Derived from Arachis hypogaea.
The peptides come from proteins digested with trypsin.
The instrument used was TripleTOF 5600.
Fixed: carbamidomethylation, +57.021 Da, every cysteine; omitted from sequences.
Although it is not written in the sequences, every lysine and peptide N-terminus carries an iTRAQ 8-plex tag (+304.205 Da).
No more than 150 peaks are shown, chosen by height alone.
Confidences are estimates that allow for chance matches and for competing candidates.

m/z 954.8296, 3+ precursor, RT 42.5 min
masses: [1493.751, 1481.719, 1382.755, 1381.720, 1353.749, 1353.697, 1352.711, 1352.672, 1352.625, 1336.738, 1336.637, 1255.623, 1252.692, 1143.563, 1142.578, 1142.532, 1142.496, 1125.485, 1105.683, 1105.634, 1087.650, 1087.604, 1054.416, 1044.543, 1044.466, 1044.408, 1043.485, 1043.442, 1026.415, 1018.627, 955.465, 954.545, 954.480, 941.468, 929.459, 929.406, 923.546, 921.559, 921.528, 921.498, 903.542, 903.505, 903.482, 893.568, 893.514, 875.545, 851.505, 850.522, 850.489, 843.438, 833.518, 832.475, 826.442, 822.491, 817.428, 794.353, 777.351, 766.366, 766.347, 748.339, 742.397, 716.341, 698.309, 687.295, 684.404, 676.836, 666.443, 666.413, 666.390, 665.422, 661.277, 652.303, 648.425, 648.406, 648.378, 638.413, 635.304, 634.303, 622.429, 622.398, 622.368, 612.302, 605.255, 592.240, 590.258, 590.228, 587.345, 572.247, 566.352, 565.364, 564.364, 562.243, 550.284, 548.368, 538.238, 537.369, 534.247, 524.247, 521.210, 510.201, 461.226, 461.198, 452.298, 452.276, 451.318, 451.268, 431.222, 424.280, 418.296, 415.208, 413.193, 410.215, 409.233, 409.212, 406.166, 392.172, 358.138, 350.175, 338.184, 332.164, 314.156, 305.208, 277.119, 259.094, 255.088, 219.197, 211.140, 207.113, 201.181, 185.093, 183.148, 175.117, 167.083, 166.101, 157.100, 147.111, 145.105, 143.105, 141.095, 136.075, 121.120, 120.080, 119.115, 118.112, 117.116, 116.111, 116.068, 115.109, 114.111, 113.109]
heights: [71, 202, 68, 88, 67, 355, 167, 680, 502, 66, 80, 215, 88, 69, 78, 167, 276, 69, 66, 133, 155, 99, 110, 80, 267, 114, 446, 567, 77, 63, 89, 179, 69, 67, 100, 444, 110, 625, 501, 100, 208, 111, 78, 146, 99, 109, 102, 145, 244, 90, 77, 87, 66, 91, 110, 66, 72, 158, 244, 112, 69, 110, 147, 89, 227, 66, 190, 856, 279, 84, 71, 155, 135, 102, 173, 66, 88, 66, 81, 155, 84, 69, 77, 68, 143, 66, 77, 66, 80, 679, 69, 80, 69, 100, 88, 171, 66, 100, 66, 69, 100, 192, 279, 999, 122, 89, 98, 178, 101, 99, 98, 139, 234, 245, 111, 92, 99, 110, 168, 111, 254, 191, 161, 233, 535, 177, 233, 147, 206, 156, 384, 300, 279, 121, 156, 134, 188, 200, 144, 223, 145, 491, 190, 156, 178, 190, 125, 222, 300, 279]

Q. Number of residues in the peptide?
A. It contains 22 residues.

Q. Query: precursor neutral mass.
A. The value is 2861.467 Da, the product of (m/z − 1.00728) and 3.

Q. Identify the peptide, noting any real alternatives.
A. FITPSAPSFEEPLVNYNQDAYR
Probability correct: 0.99

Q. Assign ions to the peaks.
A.
* 175.117 = y_1
* 338.184 = y_2
* 409.212 = y_3
* 524.247 = y_4
* 652.303 = y_5
* 766.347 = y_6
* 929.406 = y_7
* 1043.442 = y_8
* 1142.532 = y_9
* 1255.623 = y_10
* 1352.672 = y_11
* 676.836 = y_11²⁺
* 1481.719 = y_12
* 452.276 = b_1
* 565.364 = b_2
* 666.413 = b_3
* 850.489 = b_5
* 921.528 = b_6
* 1105.634 = b_8
* 1252.692 = b_9
* 1381.720 = b_10
* 634.303 = y_5-H2O
* 748.339 = y_6-H2O
* 1026.415 = y_8-NH3
* 1125.485 = y_9-NH3
* 648.406 = b_3-H2O
* 832.475 = b_5-H2O
* 903.505 = b_6-H2O
* 1087.604 = b_8-H2O
* 424.280 = a_1
* 537.369 = a_2
* 638.413 = a_3
* 358.138 = int(NQD)
* 687.295 = int(PSFEEP)
* 136.075 = imm. Y
* 113.109 = reporter
* 114.111 = reporter
* 115.109 = reporter
* 116.111 = reporter
* 117.116 = reporter
* 118.112 = reporter
* 119.115 = reporter
* 121.120 = reporter
* 410.215 = y_3 isotope

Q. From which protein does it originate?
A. Eukaryotic translation initiation factor 3 subunit L (Ahy_A10g048141, A0A444X6U8), residues 388 to 409.